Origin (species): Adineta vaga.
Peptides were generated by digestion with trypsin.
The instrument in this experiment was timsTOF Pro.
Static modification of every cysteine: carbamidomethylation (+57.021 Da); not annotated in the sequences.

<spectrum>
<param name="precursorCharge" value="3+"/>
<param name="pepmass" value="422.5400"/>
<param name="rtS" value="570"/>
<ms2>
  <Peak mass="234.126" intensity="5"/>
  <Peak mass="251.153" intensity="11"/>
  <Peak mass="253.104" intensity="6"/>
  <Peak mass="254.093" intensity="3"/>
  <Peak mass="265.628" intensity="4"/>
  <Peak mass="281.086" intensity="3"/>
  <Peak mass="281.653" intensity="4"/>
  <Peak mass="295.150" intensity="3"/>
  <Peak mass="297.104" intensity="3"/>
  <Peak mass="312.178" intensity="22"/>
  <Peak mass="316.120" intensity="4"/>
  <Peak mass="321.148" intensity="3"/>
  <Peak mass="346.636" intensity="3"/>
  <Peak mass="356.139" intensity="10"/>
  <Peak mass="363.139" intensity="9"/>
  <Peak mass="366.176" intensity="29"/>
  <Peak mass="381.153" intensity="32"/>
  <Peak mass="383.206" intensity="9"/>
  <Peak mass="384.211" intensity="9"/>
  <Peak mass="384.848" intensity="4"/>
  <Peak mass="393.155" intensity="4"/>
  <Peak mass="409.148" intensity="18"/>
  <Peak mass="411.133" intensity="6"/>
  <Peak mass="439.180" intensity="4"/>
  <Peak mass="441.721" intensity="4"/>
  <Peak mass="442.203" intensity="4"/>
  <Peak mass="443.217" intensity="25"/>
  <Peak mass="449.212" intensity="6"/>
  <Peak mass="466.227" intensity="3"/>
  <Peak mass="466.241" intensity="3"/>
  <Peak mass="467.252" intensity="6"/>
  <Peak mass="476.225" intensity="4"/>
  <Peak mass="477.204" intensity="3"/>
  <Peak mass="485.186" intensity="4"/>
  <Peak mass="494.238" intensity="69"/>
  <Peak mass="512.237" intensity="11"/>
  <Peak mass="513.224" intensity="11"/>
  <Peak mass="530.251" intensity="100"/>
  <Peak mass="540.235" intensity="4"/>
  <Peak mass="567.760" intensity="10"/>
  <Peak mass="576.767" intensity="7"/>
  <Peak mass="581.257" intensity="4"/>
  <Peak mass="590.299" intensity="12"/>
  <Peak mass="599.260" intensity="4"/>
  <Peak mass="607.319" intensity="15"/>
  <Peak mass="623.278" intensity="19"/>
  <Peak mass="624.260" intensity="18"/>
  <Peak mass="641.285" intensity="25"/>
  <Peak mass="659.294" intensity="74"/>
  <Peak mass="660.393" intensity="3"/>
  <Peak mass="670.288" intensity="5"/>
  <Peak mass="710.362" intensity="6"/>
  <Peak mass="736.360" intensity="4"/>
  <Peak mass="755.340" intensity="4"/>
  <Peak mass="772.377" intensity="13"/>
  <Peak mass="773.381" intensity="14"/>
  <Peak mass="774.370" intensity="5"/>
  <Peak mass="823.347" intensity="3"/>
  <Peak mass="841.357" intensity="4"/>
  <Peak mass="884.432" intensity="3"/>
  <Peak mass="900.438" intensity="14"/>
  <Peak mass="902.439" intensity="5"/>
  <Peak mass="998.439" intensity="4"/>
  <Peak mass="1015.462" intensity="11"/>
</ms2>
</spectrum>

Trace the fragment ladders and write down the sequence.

For precursor m/z 422.5400 and charge 3+: neutral mass 1264.598 Da.

y series, read from the C-terminus, starting from water plus a proton (19.018):
y2 312.178: +293.160 = possibly H + R (order not shown)
y3 443.217: +131.039 = M
y4 530.251: +87.034 = S
y5 659.294: +129.043 = E
y6 772.377: +113.083 = L/I
y7 900.438: +128.061 = Q
y8 1015.462: +115.024 = D
Last y -> MH+ (whole peptide): 250.14 = possibly H + L/I (order not shown)

Series: b; read from: N-terminus; start: a proton (1.007):
b2 251.153: +250.146 = possibly H + L/I (order not shown)
b3 366.176: +115.023 = D
b4 494.238: +128.062 = Q
b5 607.319: +113.081 = L/I
b6 736.360: +129.041 = E

From these steps alone: [gap 250.146]DQLESM[gap 293.160]. L stands for leucine or isoleucine, which have the same mass.

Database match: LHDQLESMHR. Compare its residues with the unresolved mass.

The gap of 250.146 is LH, calculated 250.143.
The gap of 293.160 is HR, calculated 293.160.
Calculated mass 1264.598 Da; observed 1264.598 Da.

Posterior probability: 0.99
Fragment ions: b2 251.153 | y4++ 265.628 | y2-NH3 295.150 | y2 312.178 | y5-H2O++ 321.148 | internal SMH 356.139 | b3 366.176 | internal HDQ 381.153 | y9+++ 384.848 | y7-H2O++ 441.721 | y7-NH3++ 442.203 | y3 443.217 | a4 466.241 | b4-H2O 476.225 | b4-NH3 477.204 | b4 494.238 | y4-H2O 512.237 | y4-NH3 513.224 | y4 530.251 | y9-H2O++ 567.760 | y9++ 576.767 | b5-NH3 590.299 | b5 607.319 | y5-H2O 641.285 | y5 659.294 | b6 736.360 | y6-NH3 755.340 | y6 772.377 | y6 13C 773.381 | y7 900.438 | y8-NH3 998.439 | y8 1015.462